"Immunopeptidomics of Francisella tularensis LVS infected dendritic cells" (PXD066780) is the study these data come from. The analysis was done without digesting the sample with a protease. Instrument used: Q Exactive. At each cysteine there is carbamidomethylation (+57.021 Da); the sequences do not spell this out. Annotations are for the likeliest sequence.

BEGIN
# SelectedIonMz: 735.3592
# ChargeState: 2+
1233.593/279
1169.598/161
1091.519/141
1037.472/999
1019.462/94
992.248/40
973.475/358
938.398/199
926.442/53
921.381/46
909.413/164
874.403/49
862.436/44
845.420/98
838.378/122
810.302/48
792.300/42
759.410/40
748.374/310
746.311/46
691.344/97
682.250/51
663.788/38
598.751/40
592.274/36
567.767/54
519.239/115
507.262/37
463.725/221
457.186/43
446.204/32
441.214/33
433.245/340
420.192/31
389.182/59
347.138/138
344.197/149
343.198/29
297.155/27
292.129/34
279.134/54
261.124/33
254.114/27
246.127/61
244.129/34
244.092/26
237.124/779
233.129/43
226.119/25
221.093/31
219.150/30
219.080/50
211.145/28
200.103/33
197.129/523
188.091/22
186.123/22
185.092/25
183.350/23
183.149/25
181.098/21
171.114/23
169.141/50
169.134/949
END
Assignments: 237.124 = y2 +FA, 433.245 = y4 +PV, 343.198 = b3 +VKD, 691.344 = b6 +GYQ, 838.378 = b7 +M(ox), 909.413 = b8 +A, 1037.472 = b9 +Q, 519.239 = b9(2+), 567.767 = b10(2+) +P, 1233.593 = b11 +V, 211.145 = b2-17, 845.420 = b8-64, 446.204 = b8-18(2+), 973.475 = b9-64, 1019.462 = b9-18, 1169.598 = b11-64, 297.155 = int AQP, 344.197 = int PVF, 347.138 = int QM(ox)A
Best hit: VKDGYQM(ox)AQPVFA 99%
Modified residues: oxidation on M7
Monoisotopic mass: 1468.7021 Da
Error: +1.2 ppm
Share of listed intensity explained: 52%
Bonds covered: 7 of 12
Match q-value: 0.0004
From protein: Macrophage colony-stimulating factor 1 receptor (Csf1r, P09581)
Protein's organism: Mus musculus
Observed mass: 1468.704 Da
Stretches of unproven order: V1-D3, G4-Q6, F12-A13